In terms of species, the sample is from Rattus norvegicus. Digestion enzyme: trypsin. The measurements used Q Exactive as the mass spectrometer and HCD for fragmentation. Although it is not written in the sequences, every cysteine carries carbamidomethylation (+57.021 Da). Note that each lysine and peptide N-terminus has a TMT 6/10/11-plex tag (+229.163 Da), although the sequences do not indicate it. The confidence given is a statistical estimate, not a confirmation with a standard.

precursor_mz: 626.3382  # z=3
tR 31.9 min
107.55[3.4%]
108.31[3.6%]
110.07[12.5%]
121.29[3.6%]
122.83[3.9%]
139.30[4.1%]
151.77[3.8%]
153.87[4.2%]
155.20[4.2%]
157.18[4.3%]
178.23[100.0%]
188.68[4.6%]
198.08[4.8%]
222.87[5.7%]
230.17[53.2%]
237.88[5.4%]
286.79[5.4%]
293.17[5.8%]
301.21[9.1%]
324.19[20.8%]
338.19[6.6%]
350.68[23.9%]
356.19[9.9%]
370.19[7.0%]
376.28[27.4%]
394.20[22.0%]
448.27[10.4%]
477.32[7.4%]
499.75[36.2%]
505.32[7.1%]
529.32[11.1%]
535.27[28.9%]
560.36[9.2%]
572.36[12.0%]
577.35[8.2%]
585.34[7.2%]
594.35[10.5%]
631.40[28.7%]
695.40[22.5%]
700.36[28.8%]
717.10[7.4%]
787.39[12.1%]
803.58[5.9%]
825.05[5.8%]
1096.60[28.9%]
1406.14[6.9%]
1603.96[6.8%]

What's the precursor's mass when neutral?
Neutral mass = 3 × (m/z − 1.00728) = 1875.993 Da.

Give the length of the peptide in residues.
A total of 13 residues.

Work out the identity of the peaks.
y1 +K	376.28
y2 +T	477.32
y4 +AM[+15.9949]	695.40
b1 +A	301.21
b2 +F	448.27
b3 +H	585.34
b3++	293.17
b4 +D	700.36
b4++	350.68
b5 +S	787.39
b5++	394.20
b7++ +PN	499.75
b8++ +A	535.27
y3-CH4SO	560.36
y4-CH4SO	631.40
imm H	110.07
tag ion	230.17

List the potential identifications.
AFHDSPNALAM[+15.9949]TK
Chance of being right: 99%
Other possibilities: n/a

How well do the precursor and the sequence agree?
The m/z calculates to 626.3379, so the error is +0.5 ppm.